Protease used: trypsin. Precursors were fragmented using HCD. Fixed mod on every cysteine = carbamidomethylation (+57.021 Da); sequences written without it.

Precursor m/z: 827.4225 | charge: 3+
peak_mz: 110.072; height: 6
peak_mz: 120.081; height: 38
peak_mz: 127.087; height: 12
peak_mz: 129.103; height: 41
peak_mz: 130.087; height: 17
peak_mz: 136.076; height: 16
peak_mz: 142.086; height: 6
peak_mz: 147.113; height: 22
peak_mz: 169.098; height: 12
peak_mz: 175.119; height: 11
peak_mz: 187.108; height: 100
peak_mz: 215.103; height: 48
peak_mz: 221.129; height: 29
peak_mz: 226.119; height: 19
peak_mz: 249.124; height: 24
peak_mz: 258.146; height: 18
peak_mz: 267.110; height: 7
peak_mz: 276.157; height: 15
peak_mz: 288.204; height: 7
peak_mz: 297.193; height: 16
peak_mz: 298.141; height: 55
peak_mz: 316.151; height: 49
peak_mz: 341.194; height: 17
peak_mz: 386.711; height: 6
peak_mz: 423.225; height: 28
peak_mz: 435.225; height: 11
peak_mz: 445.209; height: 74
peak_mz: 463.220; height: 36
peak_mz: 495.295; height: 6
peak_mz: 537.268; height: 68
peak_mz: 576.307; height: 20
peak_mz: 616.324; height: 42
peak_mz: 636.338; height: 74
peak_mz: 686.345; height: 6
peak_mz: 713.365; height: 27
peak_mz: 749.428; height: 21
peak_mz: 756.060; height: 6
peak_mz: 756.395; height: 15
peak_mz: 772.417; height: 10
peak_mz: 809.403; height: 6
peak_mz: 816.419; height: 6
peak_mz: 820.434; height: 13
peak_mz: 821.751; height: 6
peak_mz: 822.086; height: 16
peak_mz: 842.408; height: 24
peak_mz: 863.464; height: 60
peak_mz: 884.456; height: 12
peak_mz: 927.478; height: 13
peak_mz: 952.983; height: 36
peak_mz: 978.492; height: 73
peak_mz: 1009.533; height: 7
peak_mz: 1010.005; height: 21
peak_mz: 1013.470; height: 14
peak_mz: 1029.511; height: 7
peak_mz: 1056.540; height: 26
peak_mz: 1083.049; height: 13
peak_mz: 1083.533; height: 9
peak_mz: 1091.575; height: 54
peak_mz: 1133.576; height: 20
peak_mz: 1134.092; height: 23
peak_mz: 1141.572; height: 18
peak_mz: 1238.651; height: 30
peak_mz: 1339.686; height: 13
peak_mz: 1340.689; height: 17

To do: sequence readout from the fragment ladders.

The precursor ion (m/z 827.4225, charge 3+) has a neutral mass of 2479.246 Da.

y series, C-terminal end first, starting from the mass of water plus a proton (19.018):
y1 147.113: +128.095 = K
y2 276.157: +129.044 = E
y3 423.225: +147.068 = F
y4 537.268: +114.043 = N
y5 636.338: +99.070 = V
y6 749.428: +113.090 = L/I
y7 863.464: +114.036 = N
y8 978.492: +115.028 = D
y9 1091.575: +113.083 = L/I
y10 1238.651: +147.076 = F
y11 1339.686: +101.035 = T
Mass difference, last y ion to MH+: 1140.57 = unidentified residues

The b ladder begins at 1.007 (a proton) and is read from the N-terminus:
b2 215.103: +214.096 = a gap that may be D + V (this step gives no order)
b3 316.151: +101.048 = T
b4 463.220: +147.069 = F
b5 576.307: +113.087 = L/I
b6 713.365: +137.058 = H
b7 842.408: +129.043 = E
b9 1013.470: +171.062 = a gap that may be G + N (this step gives no order)
b10 1141.572: +128.102 = K

Combined: [gap 214.096]TFLHE[gap 171.062]KTFLDNLVNFEK. These steps give only the mass of each gap. Mass does not tell L from I, so L stands for either.

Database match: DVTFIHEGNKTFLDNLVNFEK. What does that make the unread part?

214.096: DV, 214.095 by calculation
171.062: GN, 171.064 by calculation
Whole peptide: calculated 2479.238 Da, measured 2479.246.

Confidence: almost certain, 99%
Ion assignments:
Imm-H 110.072
Imm-F 120.081
y1-H2O 129.103
y1-NH3 130.087
y1 147.113
a2 187.108
b2 215.103
int(TF-CO) 221.129
int(TF) 249.124
y2-H2O 258.146
int(HE) 267.110
y2 276.157
b3-H2O 298.141
b3 316.151
y3 423.225
a4 435.225
b4-H2O 445.209
b4 463.220
y4 537.268
b5 576.307
y5 636.338
b12-H2O++ 686.345
b6 713.365
y6 749.428
y19+++ 756.060
y19+++ M+1 756.395
b14++ 809.403
p-NH3+++ 821.751
p-NH3+++ M+1 822.086
b7 842.408
y7 863.464
y15++ 884.456
y16++ 952.983
y8 978.492
y17++ 1009.533
b9 1013.470
b18++ 1029.511
y18++ 1083.049
y9 1091.575
y19++ 1133.576
b10 1141.572
y10 1238.651
y11 1339.686
y11 M+1 1340.689